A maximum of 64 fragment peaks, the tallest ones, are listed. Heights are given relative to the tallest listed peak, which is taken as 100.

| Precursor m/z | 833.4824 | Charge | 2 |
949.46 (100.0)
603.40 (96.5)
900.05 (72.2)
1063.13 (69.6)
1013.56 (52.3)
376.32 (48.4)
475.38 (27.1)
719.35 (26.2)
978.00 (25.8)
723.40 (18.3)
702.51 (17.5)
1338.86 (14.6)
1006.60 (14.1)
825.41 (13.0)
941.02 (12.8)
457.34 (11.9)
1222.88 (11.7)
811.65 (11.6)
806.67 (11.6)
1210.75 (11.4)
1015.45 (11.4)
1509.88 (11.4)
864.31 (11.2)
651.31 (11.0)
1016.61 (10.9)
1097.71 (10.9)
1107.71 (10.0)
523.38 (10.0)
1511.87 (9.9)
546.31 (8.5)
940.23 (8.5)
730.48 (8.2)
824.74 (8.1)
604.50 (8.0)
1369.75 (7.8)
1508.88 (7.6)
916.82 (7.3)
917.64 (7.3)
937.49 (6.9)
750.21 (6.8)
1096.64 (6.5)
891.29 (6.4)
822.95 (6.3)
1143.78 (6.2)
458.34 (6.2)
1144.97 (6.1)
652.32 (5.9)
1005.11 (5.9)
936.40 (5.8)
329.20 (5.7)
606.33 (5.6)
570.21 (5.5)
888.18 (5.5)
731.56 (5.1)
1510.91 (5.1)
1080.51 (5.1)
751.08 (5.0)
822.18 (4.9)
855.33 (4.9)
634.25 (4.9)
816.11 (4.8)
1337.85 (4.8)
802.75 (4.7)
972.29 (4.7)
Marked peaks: 376.32 -> y1 +K[+229.1629], 523.38 -> y2 +F, 651.31 -> y3 +Q, 936.40 -> y5 +WV, 1096.64 -> y6 +C[+57.0215], 1337.85 -> y8 +QL, 329.20 -> b1 +[+229.1629]-V, 457.34 -> b2 +Q, 570.21 -> b3 +L, 730.48 -> b4 +C[+57.0215], 1015.45 -> b6 +WV, 1143.78 -> b7 +Q, 634.25 -> y3-NH3, 824.74 -> parent-H2O++, 825.41 -> parent-NH3++, 652.32 -> y3 iso1, 731.56 -> b4 iso1
Assignment: [+229.1629]-VQLC[+57.0215]WVQFK[+229.1629]
Confidence: probable
Next best: none close
PTMs: a TMT 6/10/11-plex tag on the N-terminus, carbamidomethylation on C4 and a TMT 6/10/11-plex tag on K9
Chemical formula: C73[13C]8H126N16[15N]2O17S
Calculated mass: 1664.9478 Da
Cleavages seen: 7 of 8
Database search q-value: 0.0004
Source protein: Uncharacterized protein (PAPYR_196, A0ABQ8UWL0)
Residues: 111-119
Protein's organism: Paratrimastix pyriformis
Neutral mass: 1664.950 Da
Residues whose order the peaks leave open: W5-V6

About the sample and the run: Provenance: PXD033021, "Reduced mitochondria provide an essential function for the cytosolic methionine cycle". Sample species: Paratrimastix pyriformis. Sample details: material: cells; tmt channels: differential centrifugation subcellular fractions (LOPIT). Protein cleavage by trypsin. Acquisition details: instrument Orbitrap Fusion, fragmentation CID. Fragment m/z values are accurate only to about 0.5.